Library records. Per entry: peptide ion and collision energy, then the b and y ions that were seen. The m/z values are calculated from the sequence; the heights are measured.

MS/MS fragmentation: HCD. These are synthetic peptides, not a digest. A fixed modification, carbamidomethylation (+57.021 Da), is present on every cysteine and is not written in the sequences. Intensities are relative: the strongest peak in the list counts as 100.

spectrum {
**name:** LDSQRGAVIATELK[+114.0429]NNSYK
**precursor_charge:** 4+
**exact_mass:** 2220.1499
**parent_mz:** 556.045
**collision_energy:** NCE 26
147.1128 14 [y1]
199.1077 2 [y3++]
229.1183 26 [b2]
310.1761 7 [y2]
364.6879 4 [b7++]
397.2082 7 [y3]
414.2221 16 [b8++]
434.2196 7 [y6++]
470.7642 7 [b9++]
490.7616 23 [y7++]
506.2827 5 [b10++]
511.2511 10 [y4]
555.2829 11 [y8++]
556.8066 47 [b11++]
593.3234 3 [y15+++]
605.8068 19 [y9++]
621.3279 6 [b12++]
625.2940 31 [y5]
636.0095 5 [y16+++]
641.3253 15 [y10++]
665.0202 69 [y17+++]
692.3554 4 [b18+++]
697.8674 20 [y11++]
703.3625 100 [y18+++]
728.3686 16 [b7]
747.4016 6 [y12++]
827.4370 38 [b8]
867.4319 32 [y6]
940.5211 9 [b9]
980.5160 16 [y7]
1109.5586 6 [y8]
1210.6062 7 [y9]
1241.6484 3 [b12]
1281.6433 5 [y10]
}

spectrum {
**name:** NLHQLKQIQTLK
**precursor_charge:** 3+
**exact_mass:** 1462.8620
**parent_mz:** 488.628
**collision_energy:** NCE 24
147.1128 5 [y1]
228.1343 6 [b2]
260.1969 2 [y2]
361.2445 2 [y3]
365.1932 3 [b3]
429.7740 3 [y7++]
431.7483 3 [b7++]
486.3160 2 [y8++]
488.2903 33 [b8++]
489.3031 100 [y4]
493.2518 3 [b4]
550.3453 7 [y9++]
602.3872 7 [y5]
602.8435 3 [b10++]
606.3358 6 [b5]
618.8748 61 [y10++]
659.3855 2 [b11++]
675.4168 6 [y11++]
730.4457 9 [y6]
734.4308 3 [b6]
}

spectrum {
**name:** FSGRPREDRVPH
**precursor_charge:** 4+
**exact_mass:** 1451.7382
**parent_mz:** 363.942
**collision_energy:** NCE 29
156.0768 57 [y1]
253.1295 10 [y2]
254.6532 13 [y4++]
312.1666 15 [y5++]
335.8457 3 [y8+++]
351.1957 5 [b6++]
352.1979 4 [y3]
367.8564 19 [b9+++]
400.8793 2 [b10+++]
406.8865 17 [y10+++]
415.7170 6 [b7++]
433.2302 19 [b11+++]
435.8972 100 [y11+++]
448.2303 3 [b4]
473.2305 11 [b8++]
503.2649 11 [y8++]
508.2990 3 [y4]
623.3260 2 [y5]
}

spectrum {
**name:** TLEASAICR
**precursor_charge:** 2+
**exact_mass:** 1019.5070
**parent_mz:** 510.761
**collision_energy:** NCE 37
175.1190 17 [y1]
215.1390 52 [b2]
335.1496 15 [y2]
344.1816 8 [b3]
448.2337 17 [y3]
502.2508 2 [b5]
519.2708 16 [y4]
606.3028 40 [y5]
677.3399 64 [y6]
806.3825 100 [y7]
919.4666 2 [y8]
}

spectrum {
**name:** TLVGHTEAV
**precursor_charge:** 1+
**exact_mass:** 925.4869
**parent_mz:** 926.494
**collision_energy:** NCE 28
508.2878 70 [b5]
556.2725 57 [y5]
609.3355 76 [b6]
613.2940 49 [y6]
712.3624 54 [y7]
738.3781 70 [b7]
809.4152 100 [b8]
}

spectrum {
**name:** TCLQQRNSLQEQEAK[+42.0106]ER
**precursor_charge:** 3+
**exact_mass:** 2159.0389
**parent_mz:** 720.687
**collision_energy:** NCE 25
175.1190 5 [y1]
262.0856 40 [b2]
304.1616 11 [y2]
375.1697 12 [b3]
401.7063 3 [y6++]
451.2191 3 [b7++]
466.2276 4 [y7++]
474.2671 14 [y3]
494.7351 25 [b8++]
503.2282 4 [b4]
530.2569 12 [y8++]
545.3042 34 [y4]
551.2771 22 [b9++]
615.3064 41 [b10++]
631.2868 3 [b5]
674.3468 35 [y5]
679.8277 40 [b11++]
743.8570 21 [b12++]
765.3870 18 [y12++]
802.4053 43 [y6]
808.3783 23 [b13++]
829.4163 40 [y13++]
843.8969 6 [b14++]
893.4456 57 [y14++]
901.4308 5 [b7]
931.4479 52 [y7]
949.9875 100 [y15++]
988.4629 12 [b8]
1059.5065 42 [y8]
1101.5470 29 [b9]
1229.6056 5 [b10]
}

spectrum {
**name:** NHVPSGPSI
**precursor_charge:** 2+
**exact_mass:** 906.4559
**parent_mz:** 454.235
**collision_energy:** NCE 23
132.1019 44 [y1]
219.1339 3 [y2]
252.1091 17 [b2]
296.6455 2 [b6++]
316.1867 34 [y3]
345.1719 26 [b7++]
351.1775 62 [b3]
373.2082 11 [y4]
388.6879 33 [b8++]
460.2402 2 [y5]
535.2623 14 [b5]
557.2930 10 [y6]
592.2838 100 [b6]
656.3614 3 [y7]
689.3365 2 [b7]
776.3686 68 [b8]
}

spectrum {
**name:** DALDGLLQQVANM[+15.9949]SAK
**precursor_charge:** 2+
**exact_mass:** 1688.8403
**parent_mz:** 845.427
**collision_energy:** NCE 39
147.1128 100 [y1]
187.0713 96 [b2]
218.1499 36 [y2]
300.1554 63 [b3]
305.1819 77 [y3]
415.1823 55 [b4]
452.2173 53 [y4]
472.2038 72 [b5]
566.2603 78 [y5]
585.2878 58 [b6]
637.2974 88 [y6]
698.3719 11 [b7]
736.3658 58 [y7]
864.4244 35 [y8]
992.4830 40 [y9]
1105.5670 24 [y10]
}

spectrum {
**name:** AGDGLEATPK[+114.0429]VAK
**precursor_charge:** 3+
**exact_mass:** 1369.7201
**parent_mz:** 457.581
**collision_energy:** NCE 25
129.0659 17 [b2]
147.1128 6 [y1]
218.1499 6 [y2]
244.0928 6 [b3]
301.1143 3 [b4]
317.2183 5 [y3]
328.7081 50 [y5++]
379.2320 9 [y6++]
414.1983 6 [b5]
414.7505 1 [y7++]
479.2718 3 [y8++]
535.8138 3 [y9++]
543.2409 13 [b6]
559.3562 5 [y4]
564.3246 5 [y10++]
614.2780 18 [b7]
621.8381 11 [y11++]
650.3488 17 [y12++]
656.4090 100 [y5]
715.3257 2 [b8]
757.4567 17 [y6]
828.4938 20 [y7]
957.5364 14 [y8]
}

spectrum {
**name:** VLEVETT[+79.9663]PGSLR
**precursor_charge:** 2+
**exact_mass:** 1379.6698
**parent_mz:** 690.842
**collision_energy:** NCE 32
175.1190 17 [y1]
213.1598 94 [b2]
288.2030 4 [y2]
342.2024 51 [b3]
375.2350 5 [y3]
441.2708 9 [b4]
520.2446 5 [y9++]
529.3093 100 [y5]
710.3233 6 [y6]
811.3710 27 [y7]
940.4136 34 [y8]
1039.4819 33 [y9]
1168.5245 21 [y10]
1281.6086 4 [y11]
}

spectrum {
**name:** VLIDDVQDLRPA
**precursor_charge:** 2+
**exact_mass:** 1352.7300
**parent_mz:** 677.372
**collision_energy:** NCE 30
187.1077 29 [y2]
213.1598 97 [b2]
326.2438 7 [b3]
343.2088 24 [y3]
441.2708 5 [b4]
456.2929 42 [y4]
457.2405 5 [y8++]
556.2977 9 [b5]
571.3198 31 [y5]
627.8381 2 [y11++]
655.3661 2 [b6]
699.3784 54 [y6]
798.4468 28 [y7]
898.4517 2 [b8]
913.4738 39 [y8]
1028.5007 100 [y9]
1141.5848 86 [y10]
1167.6368 11 [b10]
1254.6688 6 [y11]
}

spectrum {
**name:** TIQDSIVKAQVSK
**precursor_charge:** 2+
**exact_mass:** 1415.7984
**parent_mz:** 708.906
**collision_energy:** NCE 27
147.1128 11 [y1]
215.1390 28 [b2]
234.1448 27 [y2]
333.2133 7 [y3]
343.1976 9 [b3]
458.2245 9 [b4]
461.2718 4 [y4]
480.2979 6 [y9++]
532.3090 18 [y5]
545.2566 8 [b5]
601.8406 100 [y11++]
658.3826 12 [y12++]
660.4039 22 [y6]
757.4091 9 [b7]
759.4723 38 [y7]
872.5564 13 [y8]
956.5411 2 [b9]
959.5884 21 [y9]
1074.6154 43 [y10]
1084.5997 9 [b10]
1183.6681 12 [b11]
1202.6740 33 [y11]
1270.7002 3 [b12]
}

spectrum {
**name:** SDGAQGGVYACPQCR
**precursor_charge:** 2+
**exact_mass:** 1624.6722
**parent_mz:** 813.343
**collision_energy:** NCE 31
175.1190 6 [y1]
203.0663 6 [b2]
260.0877 33 [b3]
331.1248 18 [b4]
335.1496 11 [y2]
459.1834 7 [b5]
560.2609 61 [y4]
720.2916 46 [y5]
791.3287 47 [y6]
906.3952 6 [b10]
954.3920 100 [y7]
1053.4604 18 [y8]
1110.4819 36 [y9]
1167.5034 97 [y10]
1295.5620 14 [y11]
}